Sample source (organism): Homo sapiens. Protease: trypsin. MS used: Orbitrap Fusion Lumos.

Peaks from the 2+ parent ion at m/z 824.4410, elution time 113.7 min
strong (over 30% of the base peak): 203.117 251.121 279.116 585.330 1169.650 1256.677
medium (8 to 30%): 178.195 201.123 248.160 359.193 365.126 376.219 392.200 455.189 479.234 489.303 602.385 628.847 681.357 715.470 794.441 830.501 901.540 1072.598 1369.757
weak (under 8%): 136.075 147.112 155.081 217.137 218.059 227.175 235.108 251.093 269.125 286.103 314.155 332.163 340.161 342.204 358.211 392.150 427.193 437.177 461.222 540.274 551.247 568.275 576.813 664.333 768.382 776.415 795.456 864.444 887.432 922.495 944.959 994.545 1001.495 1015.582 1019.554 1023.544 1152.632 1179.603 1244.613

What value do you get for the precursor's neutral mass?
1646.867 Da, calculated as (m/z − 1.00728) × 2.

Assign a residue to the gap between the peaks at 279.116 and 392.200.
The spacing comes out at 113.084. That corresponds to leucine or isoleucine (L/I), residue mass 113.084.

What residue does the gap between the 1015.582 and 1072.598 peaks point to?
That is a gap of 57.016, so it matches glycine (G) (residue mass 57.021).

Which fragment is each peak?
147.11 y(1) +K
248.16 y(2) +T
376.22 y(3) +Q
489.30 y(4) +I
602.39 y(5) +L
715.47 y(6) +I
830.50 y(7) +D
901.54 y(8) +A
1015.58 y(9) +N
1072.60 y(10) +G
1169.65 y(11) +P
585.33 y(11)²⁺
1256.68 y(12) +S
628.85 y(12)²⁺
1369.76 y(13) +L
279.12 b(2) +FM
392.20 b(3) +L
479.23 b(4) +S
358.21 y(3)-H2O
359.19 y(3)-NH3
1152.63 y(11)-NH3
576.81 y(11)-NH3²⁺
461.22 b(4)-H2O
251.12 a(2)
155.08 internal-PG
201.12 internal-LS
227.18 internal-IL
269.13 internal-PGN
314.16 internal-MLS-H2O
332.16 internal-MLS
340.16 internal-PGNA
342.20 internal-DIL
455.19 internal-PGNAD
568.28 internal-PGNADI

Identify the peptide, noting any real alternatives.
FMLSPGNADILIQTK 99%